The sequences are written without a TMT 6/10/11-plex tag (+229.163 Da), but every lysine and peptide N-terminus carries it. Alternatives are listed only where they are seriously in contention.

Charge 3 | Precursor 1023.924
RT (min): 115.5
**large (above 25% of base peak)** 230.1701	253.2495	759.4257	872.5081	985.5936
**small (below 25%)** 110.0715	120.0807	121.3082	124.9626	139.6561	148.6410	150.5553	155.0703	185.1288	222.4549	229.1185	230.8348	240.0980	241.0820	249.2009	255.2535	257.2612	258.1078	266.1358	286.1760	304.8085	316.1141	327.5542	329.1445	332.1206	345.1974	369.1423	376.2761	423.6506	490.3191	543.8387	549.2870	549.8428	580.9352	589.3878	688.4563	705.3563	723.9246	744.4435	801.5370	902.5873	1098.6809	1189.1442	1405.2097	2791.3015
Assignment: N(+0.98)GFPILIIAEDIEQEALATLVVNK (0.99)
Formula: C135[13C]8H235N29[15N]2O42
Theoretical neutral mass: 3068.7415 Da
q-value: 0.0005
Protein match: RuBisCO large subunit-binding protein subunit beta, chloroplastic (KIW84_060500, A0A9D4W1M3)
Location: 289-312
Protein's organism: Pisum sativum
Neutral mass: 3068.750 Da
Marked peaks:
  120.0807 immonium F
  185.1288 int IA
  229.1185 int DI
  230.1701 whole tag
  240.0980 int EQ-H2O
  258.1078 int EQ
  286.1760 int LAT
  316.1141 int AED
  329.1445 int QEA
  345.1974 b1
  376.2761 y1
  490.3191 y2
  549.2870 b3
  589.3878 y3
  688.4563 y4
  759.4257 b5
  801.5370 y5
  872.5081 b6
  902.5873 y6
  985.5936 b7
  1098.6809 b8

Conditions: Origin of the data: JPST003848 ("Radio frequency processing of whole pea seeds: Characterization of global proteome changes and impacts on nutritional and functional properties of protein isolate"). The material is from Lathyrus oleraceus subsp. oleraceus. The sample: material: seed protein isolate. The protease used was trypsin. Recorded on Q Exactive.